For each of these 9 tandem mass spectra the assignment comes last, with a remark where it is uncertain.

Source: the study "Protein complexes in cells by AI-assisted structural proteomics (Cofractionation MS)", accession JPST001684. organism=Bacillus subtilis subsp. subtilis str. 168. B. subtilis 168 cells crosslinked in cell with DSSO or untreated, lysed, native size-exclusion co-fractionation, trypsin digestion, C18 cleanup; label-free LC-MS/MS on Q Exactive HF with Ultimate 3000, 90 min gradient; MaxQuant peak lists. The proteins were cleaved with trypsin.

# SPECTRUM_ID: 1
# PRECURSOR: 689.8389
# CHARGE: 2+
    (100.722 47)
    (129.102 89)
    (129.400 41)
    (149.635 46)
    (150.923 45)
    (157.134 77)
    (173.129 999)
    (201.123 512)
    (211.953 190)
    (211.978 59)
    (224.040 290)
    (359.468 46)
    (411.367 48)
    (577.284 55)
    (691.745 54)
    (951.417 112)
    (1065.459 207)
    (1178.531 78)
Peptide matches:
1. SLGETK[+42.0106]ASETGEK, probability 20%
2. SLGETKASETGEK[+42.0106], probability 5%
Interpreted peaks, taking the likeliest candidate:
y1-H2O 129.102
a2 173.129
b2 201.123
y11 1178.531

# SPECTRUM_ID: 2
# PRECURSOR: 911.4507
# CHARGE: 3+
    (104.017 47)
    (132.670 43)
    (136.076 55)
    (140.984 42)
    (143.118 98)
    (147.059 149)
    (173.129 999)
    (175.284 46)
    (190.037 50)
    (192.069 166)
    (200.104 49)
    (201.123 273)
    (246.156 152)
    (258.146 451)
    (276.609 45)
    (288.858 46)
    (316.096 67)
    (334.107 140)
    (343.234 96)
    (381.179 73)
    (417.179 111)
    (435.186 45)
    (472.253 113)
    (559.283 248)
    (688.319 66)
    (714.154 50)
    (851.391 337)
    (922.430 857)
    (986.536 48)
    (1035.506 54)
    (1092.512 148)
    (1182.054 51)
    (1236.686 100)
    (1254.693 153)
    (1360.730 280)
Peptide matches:
1. SIGLGAMNLHGYLAQNGIAYESPEAR, probability 90%
Mods: none
Explained intensity: 66%
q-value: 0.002
From protein: Ribonucleoside-diphosphate reductase subunit alpha (nrdE, P50620)
Interpreted peaks:
immonium Y 136.076
a2 173.129
int AQ 200.104
b2 201.123
y2 246.156
b3 258.146
y4 472.253
y5 559.283
y6 688.319
y7 851.391
y8 922.430
y9 1035.506
y10 1092.512

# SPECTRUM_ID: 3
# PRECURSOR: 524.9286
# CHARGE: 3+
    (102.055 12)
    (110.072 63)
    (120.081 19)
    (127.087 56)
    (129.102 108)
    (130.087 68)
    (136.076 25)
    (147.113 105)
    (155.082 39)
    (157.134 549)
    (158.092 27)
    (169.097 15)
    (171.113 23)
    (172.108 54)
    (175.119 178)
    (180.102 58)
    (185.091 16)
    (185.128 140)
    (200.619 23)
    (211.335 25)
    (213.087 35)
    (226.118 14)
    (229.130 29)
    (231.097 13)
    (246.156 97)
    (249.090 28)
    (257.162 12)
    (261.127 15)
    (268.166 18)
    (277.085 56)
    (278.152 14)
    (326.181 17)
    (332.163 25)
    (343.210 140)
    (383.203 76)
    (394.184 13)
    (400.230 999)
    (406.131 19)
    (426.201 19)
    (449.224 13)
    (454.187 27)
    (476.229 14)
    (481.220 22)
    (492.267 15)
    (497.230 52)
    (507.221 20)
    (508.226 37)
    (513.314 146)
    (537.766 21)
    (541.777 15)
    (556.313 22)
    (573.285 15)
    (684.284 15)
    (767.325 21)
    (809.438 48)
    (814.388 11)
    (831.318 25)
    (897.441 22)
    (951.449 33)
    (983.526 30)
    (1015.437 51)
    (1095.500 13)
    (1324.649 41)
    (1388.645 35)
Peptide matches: not identified

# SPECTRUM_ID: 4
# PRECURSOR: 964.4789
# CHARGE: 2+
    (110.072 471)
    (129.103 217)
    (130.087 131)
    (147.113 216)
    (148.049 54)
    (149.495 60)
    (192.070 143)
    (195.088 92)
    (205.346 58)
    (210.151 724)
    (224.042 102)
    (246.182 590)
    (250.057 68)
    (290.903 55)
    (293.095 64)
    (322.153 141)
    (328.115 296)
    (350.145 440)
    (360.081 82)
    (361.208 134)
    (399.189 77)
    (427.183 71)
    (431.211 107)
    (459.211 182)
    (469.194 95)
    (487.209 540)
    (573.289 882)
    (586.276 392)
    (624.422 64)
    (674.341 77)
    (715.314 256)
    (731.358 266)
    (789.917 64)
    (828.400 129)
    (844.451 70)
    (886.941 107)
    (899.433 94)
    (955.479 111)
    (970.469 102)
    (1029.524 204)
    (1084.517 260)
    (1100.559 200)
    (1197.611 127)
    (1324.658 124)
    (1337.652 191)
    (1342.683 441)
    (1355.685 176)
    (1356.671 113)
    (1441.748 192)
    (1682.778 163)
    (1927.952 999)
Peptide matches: unassigned

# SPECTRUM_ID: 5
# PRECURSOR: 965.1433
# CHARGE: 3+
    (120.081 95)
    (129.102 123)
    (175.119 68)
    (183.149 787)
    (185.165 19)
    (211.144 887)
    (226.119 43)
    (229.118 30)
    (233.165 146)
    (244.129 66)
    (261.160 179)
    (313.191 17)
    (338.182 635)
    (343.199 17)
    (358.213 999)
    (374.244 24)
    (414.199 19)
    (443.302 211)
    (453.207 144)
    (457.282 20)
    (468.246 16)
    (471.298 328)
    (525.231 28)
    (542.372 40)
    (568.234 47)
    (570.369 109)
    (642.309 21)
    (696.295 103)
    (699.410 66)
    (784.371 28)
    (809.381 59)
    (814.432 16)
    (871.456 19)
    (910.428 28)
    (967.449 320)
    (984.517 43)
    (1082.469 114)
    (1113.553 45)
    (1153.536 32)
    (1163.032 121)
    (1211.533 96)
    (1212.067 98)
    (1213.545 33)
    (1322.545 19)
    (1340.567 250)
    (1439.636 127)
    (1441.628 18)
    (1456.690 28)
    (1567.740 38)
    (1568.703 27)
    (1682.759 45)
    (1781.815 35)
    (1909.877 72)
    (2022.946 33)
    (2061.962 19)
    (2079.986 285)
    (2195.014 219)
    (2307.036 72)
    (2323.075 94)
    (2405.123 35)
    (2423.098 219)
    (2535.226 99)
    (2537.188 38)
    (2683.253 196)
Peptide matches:
1. PLFIVENGLGAVDKVEEDGTIQDDYR as its M+1 isotope, probability 90%
Mods: none
Explained intensity: 82%
Interpreted peaks:
immonium F 120.081
y1 175.119
a2 183.149
b2 211.144
int VE 229.118
int LF-CO 233.165
int DK 244.129
int LF 261.160
y2 338.182
int VDK 343.199
b3 358.213
int LFI 374.244
int ENGL 414.199
a4 443.302
y3 453.207
b4 471.298
a5 542.372
y4 568.234
b5 570.369
y5 696.295
b6 699.410
y13 2+ 784.371
y6 809.381
y7 910.428
y8 967.449
y9 1082.469
y21-NH3 2+ 1153.536
y10 1211.533
y11-H2O 1322.545
y11 1340.567
y12 1439.636
y13 1567.740
y14 1682.759
y15 1781.815
y17 1909.877
y18 2022.946
y19-H2O 2061.962
y19 2079.986
y21 2323.075
y22-NH3 2405.123
y23 2535.226

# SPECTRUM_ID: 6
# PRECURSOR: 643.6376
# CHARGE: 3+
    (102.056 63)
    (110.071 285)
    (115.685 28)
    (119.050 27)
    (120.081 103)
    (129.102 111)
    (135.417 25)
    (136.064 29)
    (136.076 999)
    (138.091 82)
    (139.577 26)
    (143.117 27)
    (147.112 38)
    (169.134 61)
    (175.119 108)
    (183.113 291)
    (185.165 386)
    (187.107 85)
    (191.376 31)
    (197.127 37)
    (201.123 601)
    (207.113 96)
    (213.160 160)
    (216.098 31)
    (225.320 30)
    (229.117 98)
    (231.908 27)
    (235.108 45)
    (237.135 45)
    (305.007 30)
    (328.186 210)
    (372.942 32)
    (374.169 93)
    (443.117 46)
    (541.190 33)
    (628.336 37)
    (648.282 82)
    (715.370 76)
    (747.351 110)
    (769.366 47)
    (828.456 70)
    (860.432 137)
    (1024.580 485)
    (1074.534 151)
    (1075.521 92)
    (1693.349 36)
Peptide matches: no peptide assigned

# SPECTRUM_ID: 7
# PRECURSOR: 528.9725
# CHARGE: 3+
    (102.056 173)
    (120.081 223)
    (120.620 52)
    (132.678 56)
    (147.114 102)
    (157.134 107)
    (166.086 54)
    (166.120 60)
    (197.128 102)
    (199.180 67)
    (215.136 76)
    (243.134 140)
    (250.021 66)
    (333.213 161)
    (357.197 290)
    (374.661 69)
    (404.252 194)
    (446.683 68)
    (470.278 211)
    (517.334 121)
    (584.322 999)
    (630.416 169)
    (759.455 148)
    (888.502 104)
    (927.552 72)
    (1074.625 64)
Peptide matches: no peptide assigned

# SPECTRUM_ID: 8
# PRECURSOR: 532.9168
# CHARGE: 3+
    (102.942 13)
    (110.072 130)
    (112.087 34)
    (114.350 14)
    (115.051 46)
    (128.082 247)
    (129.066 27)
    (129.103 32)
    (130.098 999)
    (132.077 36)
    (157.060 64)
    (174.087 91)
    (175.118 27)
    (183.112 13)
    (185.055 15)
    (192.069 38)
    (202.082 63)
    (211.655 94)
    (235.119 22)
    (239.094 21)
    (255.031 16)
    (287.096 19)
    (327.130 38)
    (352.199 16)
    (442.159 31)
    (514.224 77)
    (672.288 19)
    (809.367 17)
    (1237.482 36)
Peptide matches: unknown

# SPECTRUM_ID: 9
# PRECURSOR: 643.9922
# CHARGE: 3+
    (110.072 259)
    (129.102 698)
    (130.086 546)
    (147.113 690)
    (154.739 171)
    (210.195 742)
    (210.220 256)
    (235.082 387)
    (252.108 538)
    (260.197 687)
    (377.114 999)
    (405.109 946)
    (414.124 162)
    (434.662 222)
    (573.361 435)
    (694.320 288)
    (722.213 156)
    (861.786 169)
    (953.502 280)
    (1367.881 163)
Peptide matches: unknown